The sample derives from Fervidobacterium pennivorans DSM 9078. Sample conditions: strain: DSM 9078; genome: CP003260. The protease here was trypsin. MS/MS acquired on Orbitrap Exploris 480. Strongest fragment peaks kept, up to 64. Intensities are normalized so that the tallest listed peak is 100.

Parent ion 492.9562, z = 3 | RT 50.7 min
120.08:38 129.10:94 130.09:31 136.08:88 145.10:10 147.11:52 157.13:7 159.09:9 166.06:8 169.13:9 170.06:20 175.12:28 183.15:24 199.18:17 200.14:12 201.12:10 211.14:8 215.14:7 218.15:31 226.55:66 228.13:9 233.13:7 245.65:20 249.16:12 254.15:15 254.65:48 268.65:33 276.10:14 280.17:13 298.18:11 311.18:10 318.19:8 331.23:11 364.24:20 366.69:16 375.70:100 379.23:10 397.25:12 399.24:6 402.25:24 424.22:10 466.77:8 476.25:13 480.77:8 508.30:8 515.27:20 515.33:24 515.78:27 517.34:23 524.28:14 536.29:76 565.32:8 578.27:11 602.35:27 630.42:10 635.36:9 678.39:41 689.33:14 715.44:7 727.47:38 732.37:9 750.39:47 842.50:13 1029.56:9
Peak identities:
375.70 b6²⁺
129.10 y1-H2O
536.29 b4
147.11 y1
750.39 b6
727.47 y7
268.65 b4²⁺
218.15 y2
130.09 y1-NH3
183.15 internal PI-CO
517.34 y5
364.24 y7²⁺
366.69 b6-H2O²⁺
524.28 b9²⁺
842.50 y8
280.17 internal PIS-H2O
397.25 internal PISV
200.14 y2-H2O
298.18 internal PIS
331.23 y3
424.22 b7²⁺
630.42 y6
201.12 y2-NH3
635.36 b5
1029.56 b9-H2O
732.37 b6-H2O
508.30 a4
211.14 internal PI
318.19 b5²⁺
480.77 b8²⁺
399.24 b3
Top hit: ERLHVDPISVIAK
Est. probability: 99%
Alternative assignments: none
Modified residues: none; Calculated monoisotopic mass: 1475.8460 Da; Precursor mass error: +0.5 ppm; Matched intensity: 53%; Bond coverage: 10 of 12; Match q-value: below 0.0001; Protein: Thiamine thiazole synthase (thi4, H9UB76); Location: 148-160; Protein's organism: Fervidobacterium pennivorans; Measured neutral mass: 1475.847 Da; Stretches of unproven order: E1-L3